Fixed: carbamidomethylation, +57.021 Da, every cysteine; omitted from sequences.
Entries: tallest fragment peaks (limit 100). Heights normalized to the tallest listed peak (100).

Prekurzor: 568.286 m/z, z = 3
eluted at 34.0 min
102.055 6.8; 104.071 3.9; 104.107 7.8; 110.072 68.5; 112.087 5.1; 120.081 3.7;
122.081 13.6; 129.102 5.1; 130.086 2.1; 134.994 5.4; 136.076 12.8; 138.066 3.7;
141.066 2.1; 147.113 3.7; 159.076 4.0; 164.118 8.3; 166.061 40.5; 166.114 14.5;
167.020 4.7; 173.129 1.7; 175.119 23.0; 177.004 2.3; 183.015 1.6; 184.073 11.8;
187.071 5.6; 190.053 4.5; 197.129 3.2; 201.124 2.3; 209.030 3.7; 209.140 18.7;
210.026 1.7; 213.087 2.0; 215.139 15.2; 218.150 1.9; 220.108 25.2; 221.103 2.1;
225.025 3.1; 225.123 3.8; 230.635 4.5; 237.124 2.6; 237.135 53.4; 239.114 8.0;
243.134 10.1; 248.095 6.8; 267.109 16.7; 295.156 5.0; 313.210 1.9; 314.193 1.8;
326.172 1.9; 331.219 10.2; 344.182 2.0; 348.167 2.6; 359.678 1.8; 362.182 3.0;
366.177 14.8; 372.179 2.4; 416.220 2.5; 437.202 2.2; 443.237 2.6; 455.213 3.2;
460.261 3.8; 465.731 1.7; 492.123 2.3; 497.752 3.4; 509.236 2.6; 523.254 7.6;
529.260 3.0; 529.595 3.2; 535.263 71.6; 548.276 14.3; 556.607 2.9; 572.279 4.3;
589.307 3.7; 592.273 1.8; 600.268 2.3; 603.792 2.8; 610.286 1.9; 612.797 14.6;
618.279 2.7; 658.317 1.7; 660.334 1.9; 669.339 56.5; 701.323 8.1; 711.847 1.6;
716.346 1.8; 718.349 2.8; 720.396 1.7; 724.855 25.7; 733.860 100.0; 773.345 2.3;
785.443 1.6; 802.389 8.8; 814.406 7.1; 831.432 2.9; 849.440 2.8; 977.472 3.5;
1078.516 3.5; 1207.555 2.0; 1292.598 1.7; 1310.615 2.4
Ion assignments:
  102.055 imm E
  110.072 imm H
  112.087 imm R-NH3
  136.076 imm Y
  166.114 y2^2+
  175.119 y1
  209.140 a2
  215.139 internal-EL-CO
  225.123 internal-EL-H2O
  230.635 y3^2+
  237.135 b2
  239.114 internal-HE-CO
  243.134 internal-EL
  267.109 internal-HE
  295.156 y4^2+
  313.210 y2-H2O
  314.193 y2-NH3
  326.172 internal-LET-H2O
  331.219 y2
  344.182 internal-LET
  348.167 b3-H2O
  359.678 y5^2+
  366.177 b3
  372.179 internal-ELE
  416.220 y6^2+
  443.237 y3-NH3
  460.261 y3
  497.752 y7^2+
  509.236 internal-HELE
  535.263 y12^3+
  548.276 y8^2+
  572.279 y4-NH3
  589.307 y4
  603.792 y9-H2O^2+
  612.797 y9^2+
  660.334 y10-H2O^2+
  669.339 y10^2+
  701.323 y5-NH3
  718.349 y5
  724.855 y11-H2O^2+
  733.860 y11^2+
  802.389 y12^2+
  814.406 y6-NH3
  831.432 y6
  977.472 y7-NH3
  1078.516 y8-NH3
  1207.555 y9-NH3
Top candidate: VHELETYLEEERR
Match confidence: 99%
Chemical formula: C73H115N21O26 | Bond coverage: 12 of 12 | Neutral mass: 1701.836 Da

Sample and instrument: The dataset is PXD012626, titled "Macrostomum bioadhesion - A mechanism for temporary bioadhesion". Sample from Macrostomum lignano. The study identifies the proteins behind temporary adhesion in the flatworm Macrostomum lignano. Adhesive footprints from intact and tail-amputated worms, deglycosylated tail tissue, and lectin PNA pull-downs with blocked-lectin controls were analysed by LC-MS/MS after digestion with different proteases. Sample details: strain: DV1. The proteins underwent trypsin digestion. Setup: Q Exactive, HCD.